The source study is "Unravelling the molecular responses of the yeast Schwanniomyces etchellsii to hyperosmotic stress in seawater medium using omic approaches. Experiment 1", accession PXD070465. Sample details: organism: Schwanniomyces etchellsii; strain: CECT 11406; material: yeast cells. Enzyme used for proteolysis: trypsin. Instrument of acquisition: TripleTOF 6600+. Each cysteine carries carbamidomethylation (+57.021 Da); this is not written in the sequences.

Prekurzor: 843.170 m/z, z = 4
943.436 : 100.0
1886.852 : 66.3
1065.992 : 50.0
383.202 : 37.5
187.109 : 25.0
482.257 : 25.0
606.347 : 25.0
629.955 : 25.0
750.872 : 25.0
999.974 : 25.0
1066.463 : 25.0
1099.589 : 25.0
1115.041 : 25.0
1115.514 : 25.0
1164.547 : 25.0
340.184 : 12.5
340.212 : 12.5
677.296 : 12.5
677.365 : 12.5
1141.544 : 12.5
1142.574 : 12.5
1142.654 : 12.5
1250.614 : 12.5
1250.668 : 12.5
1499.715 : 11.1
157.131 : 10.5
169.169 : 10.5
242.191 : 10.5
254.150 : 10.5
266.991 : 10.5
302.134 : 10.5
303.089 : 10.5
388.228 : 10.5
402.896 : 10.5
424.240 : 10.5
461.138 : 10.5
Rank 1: AISTSTVGPLDVVMLPECFNSPYAVDQFRR (60%)
Labelled peaks:
  157.131 a2
  254.150 b3-H2O
  340.184 internal LPE
  606.347 y4
  943.436 y15 2+
  999.974 y16 2+
  1115.041 y18 2+
  1164.547 y19 2+
  1499.715 y12